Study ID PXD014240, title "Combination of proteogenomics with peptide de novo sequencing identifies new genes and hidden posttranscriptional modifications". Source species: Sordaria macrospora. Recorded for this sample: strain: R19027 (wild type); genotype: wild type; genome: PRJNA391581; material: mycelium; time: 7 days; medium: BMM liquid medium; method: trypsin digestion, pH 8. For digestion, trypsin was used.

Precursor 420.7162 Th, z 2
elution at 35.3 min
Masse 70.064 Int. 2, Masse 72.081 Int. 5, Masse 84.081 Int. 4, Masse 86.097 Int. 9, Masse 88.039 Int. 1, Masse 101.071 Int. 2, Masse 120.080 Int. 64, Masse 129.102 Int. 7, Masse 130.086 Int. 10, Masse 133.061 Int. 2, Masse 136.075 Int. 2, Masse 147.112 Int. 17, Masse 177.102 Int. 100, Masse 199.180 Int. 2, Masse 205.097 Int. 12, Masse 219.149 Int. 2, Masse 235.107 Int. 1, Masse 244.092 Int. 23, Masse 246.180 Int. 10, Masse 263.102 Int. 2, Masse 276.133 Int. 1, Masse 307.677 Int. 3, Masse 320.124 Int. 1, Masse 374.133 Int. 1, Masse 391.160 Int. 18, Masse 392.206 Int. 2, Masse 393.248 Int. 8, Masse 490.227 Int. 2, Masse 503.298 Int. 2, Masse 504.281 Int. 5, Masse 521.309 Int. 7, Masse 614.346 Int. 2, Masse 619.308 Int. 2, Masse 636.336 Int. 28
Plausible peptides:
#1 GFDQFVK (0.99)
PTMs: none; Precursor error: +0.1 ppm; Intensity explained: 93%; Bond coverage: 6 of 6; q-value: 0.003; Protein: aldehyde dehydrogenase (NAD(+)) (SMACR_03754, A0A8S8ZIJ7); Precursor neutral mass: 839.418 Da
Annotated peaks:
mz,ion
147.112,y1
246.180,y2
393.248,y3
521.309,y4
636.336,y5
392.206,y6(2+)
205.097,b2
320.124,b3
129.102,y1-H2O
130.086,y1-NH3
503.298,y4-H2O
504.281,y4-NH3
619.308,y5-NH3
177.102,a2
235.107,FD-CO internal
244.092,DQ internal
263.102,FD internal
276.133,QF internal
391.160,FDQ internal
490.227,DQFV internal
72.081,Imm-V
84.081,Imm-K-NH3
88.039,Imm-D
101.071,Imm-Q
120.080,Imm-F